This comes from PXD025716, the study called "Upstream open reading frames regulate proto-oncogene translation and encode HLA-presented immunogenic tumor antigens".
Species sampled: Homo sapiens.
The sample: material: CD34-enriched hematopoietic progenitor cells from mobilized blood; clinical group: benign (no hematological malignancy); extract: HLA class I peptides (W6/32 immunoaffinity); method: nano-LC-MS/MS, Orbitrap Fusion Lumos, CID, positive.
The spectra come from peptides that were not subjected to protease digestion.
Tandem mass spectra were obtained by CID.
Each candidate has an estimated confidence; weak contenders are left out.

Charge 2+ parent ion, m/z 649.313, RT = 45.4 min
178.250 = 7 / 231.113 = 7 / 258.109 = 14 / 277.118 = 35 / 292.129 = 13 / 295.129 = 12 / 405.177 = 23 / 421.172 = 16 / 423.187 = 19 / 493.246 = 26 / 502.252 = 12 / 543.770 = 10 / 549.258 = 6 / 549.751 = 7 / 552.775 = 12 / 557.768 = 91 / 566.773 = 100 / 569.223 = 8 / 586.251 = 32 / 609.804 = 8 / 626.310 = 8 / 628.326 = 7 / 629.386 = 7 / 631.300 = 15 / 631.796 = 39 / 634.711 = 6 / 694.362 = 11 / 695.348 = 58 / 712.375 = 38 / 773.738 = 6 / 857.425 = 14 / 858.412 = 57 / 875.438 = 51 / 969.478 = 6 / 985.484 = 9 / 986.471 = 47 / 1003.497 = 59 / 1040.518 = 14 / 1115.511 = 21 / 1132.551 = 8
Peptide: QEARNIYQEF 0.99
PTMs: none | Calculated monoisotopic mass: 1296.6099 Da | Explained intensity: 84% | Bond coverage: 6 of 9 | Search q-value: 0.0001 | Protein match: Regulator of G-protein signaling 14 (RGS14, O43566) | Location: 116-125 | Order taken from the database: Q1-E2, R4-I6
Assigned peaks:
  258.109 b(2)
  277.118 y(2)-H2O
  292.129 int(YQ)
  295.129 y(2)
  405.177 y(3)-H2O
  421.172 int(YQE)
  423.187 y(3)
  493.246 b(8)-H2O 2+
  502.252 b(8) 2+
  557.768 b(9)-H2O 2+
  566.773 b(9) 2+
  569.223 y(4)-NH3
  586.251 y(4)
  694.362 b(6)-H2O
  695.348 b(6)-NH3
  712.375 b(6)
  857.425 b(7)-H2O
  858.412 b(7)-NH3
  875.438 b(7)
  969.478 y(7)
  985.484 b(8)-H2O
  986.471 b(8)-NH3
  1003.497 b(8)
  1040.518 y(8)
  1115.511 b(9)-NH3